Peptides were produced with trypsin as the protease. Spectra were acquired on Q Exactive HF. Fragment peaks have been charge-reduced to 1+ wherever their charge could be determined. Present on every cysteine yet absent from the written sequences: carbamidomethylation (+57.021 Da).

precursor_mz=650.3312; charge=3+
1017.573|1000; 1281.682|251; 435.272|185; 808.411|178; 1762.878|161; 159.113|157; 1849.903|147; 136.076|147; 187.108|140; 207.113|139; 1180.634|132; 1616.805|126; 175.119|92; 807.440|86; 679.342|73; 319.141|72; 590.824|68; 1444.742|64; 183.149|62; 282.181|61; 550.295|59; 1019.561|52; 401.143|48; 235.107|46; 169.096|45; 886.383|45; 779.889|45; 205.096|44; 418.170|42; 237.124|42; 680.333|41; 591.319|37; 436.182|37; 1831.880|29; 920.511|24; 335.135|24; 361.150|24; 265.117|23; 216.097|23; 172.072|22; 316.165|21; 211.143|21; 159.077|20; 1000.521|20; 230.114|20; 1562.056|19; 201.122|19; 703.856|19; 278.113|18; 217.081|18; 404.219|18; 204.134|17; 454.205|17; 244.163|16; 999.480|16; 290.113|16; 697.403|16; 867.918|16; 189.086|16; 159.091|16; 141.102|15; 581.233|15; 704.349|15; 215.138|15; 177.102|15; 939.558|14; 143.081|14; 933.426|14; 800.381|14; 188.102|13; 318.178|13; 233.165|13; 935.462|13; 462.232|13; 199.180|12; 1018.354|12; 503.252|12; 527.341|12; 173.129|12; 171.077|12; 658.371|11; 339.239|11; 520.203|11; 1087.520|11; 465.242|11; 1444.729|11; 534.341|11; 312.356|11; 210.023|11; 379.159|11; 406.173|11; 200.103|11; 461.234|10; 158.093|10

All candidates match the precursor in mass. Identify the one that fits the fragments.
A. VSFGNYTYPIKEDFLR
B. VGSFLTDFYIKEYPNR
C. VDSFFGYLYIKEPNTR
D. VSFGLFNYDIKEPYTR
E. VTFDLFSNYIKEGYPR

A, that is, VSFGNYTYPIKEDFLR. A count of matched b and y ions gives 17 for A, 3 for B, 2 for C, 6 for D and 4 for E.

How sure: firm, 99%
Interpreted peaks: 136.076 = imm(Y); 158.093 = y1-NH3; 159.113 = a2; 169.096 = b2-H2O; 172.072 = int GN; 175.119 = y1; 177.102 = int FG-CO; 183.149 = int PI-CO; 187.108 = b2; 205.096 = int FG; 207.113 = int SF-CO; 211.143 = int PI; 235.107 = int SF; 237.124 = int YT-CO; 265.117 = int YT; 278.113 = int NY; 316.165 = b3-H2O; 319.141 = int FGN; 335.135 = int GNY; 339.239 = int PIK; 361.150 = int NYT-H2O; 379.159 = int NYT; 404.219 = y6²⁺; 406.173 = int SFGN; 435.272 = y3; 436.182 = int GNYT; 550.295 = y4; 590.824 = y9²⁺; 679.342 = y5; 779.889 = y12²⁺; 807.440 = y6; 808.411 = y13²⁺; 920.511 = y7; 1017.573 = y8; 1180.634 = y9; 1281.682 = y10; 1444.742 = y11; 1762.878 = y14; 1831.880 = y15-H2O; 1849.903 = y15